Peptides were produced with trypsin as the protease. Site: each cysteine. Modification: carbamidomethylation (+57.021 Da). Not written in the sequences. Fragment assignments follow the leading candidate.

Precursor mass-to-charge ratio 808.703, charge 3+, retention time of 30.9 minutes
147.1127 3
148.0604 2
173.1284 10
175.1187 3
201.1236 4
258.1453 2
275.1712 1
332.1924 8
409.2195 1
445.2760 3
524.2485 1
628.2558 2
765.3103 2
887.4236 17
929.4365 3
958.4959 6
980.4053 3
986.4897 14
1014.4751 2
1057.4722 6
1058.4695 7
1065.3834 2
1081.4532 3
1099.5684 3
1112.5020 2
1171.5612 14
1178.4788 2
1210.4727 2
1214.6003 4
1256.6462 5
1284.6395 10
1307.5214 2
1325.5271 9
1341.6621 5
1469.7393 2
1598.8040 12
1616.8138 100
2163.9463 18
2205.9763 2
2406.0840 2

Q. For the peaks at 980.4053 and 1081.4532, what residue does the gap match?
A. The gap amounts to 101.0479; the matching residue is threonine (T) at residue mass 101.0477.

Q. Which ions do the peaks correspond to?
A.
y1 148.06
y5 628.26
y6 765.31
y8 980.41
y9 1081.45
y11 1325.53
y19²⁺ 1112.50
b2 201.12
b8 887.42
b9 986.49
b10 1099.57
b11 1214.60
b19 2163.95
y11-H2O 1307.52
y19-H2O 2205.98
a2 173.13
a9 958.50

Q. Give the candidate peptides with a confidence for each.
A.
* TVETRDGQVIN(+0.98)ETSQHHDDLE - 0.99

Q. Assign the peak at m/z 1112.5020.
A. Peak at m/z 1112.5020, assigned y19²⁺: the last 19 residues (ETRDGQVINETSQHHDDLE), charge 2+.

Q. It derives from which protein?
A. Vimentin (VIM, P08670), residues 446 to 466.

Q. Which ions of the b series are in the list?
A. b2, b8, b9, b10, b11 and b19.

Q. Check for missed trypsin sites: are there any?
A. The number of missed sites is 1: after R5.